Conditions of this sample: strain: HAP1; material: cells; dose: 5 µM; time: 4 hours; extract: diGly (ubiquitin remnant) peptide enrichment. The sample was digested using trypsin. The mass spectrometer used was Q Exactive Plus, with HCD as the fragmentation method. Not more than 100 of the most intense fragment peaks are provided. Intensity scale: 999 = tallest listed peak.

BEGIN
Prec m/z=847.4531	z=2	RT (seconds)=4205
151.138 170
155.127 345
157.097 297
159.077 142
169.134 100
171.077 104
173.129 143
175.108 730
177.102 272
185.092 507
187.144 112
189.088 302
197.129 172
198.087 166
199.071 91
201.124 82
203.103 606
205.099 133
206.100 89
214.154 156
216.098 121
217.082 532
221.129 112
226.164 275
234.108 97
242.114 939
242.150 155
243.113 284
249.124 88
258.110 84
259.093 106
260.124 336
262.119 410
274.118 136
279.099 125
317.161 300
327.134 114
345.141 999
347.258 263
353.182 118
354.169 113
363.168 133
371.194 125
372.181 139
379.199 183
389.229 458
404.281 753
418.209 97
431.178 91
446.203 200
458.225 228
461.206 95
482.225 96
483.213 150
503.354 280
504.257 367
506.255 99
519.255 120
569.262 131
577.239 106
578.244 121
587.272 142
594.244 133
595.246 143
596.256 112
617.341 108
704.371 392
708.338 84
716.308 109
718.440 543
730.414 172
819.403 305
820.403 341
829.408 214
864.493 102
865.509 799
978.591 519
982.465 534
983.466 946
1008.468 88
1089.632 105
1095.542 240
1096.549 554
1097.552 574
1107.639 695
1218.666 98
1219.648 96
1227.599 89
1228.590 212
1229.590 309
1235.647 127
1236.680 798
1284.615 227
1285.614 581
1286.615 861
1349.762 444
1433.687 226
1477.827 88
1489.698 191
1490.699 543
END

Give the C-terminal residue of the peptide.
Lysine, K.

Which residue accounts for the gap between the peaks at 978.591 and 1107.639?
The peaks are 129.048 apart, matching glutamate (E) with residue mass 129.043.

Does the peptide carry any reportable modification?
Yes, this peptide carries a SILAC label on K15.

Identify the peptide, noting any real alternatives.
SEQLEELFSQVGPVK[Label:2H(4)]
Est. probability: 99%

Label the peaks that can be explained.
y1	151.138
y3	347.258
y4	404.281
y5	503.354
y7	718.440
y8	865.509
y9	978.591
y10	1107.639
y11	1236.680
y12	1349.762
y13	1477.827
b2	217.082
b3	345.141
b4	458.225
b5	587.272
b6	716.308
b7	829.408
y10-H2O	1089.632
y11-H2O	1218.666
y11-NH3	1219.648
y13-H2O++	730.414
b2-H2O	199.071
b3-H2O	327.134
b5-H2O	569.262
a2	189.088
internal-EQL-H2O	353.182
internal-FSQ	363.168
internal-EQL	371.194

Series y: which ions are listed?
y1, y3, y4, y5, y7, y8, y9, y10, y11, y12 and y13.

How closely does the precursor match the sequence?
The calculated value is m/z 847.4509, and the resulting error is +2.6 ppm.

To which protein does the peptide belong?
RNA-binding protein 28 (RBM28, Q9NW13), residues 17 to 31.